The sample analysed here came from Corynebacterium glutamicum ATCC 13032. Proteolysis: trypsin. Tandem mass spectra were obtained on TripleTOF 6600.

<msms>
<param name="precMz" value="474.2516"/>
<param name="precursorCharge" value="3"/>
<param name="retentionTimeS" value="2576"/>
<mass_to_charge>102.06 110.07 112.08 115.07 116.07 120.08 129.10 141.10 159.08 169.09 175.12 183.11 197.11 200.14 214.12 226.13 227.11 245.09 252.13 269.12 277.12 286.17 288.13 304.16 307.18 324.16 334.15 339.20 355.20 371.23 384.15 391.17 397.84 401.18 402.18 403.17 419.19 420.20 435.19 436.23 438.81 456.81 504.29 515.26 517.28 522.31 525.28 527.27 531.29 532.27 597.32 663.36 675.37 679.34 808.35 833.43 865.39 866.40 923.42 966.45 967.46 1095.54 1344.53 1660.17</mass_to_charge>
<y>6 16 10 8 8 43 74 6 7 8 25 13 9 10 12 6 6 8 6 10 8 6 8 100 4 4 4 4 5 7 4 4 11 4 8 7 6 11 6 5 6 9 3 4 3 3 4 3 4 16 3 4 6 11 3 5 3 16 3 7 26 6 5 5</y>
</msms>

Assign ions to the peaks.
102.06 is immonium E | 120.08 is immonium F | 175.12 is y(1) | 214.12 is b(2) | 304.16 is y(2) | 401.18 is y(3)-H2O | 419.19 is y(3) | 435.19 is TGEF internal | 436.23 is b(8)-H2O(2+) | 532.27 is y(4) | 679.34 is y(5) | 865.39 is y(7) | 966.45 is y(8)

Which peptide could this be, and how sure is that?
VNLKTGEFIDER
How sure: 99%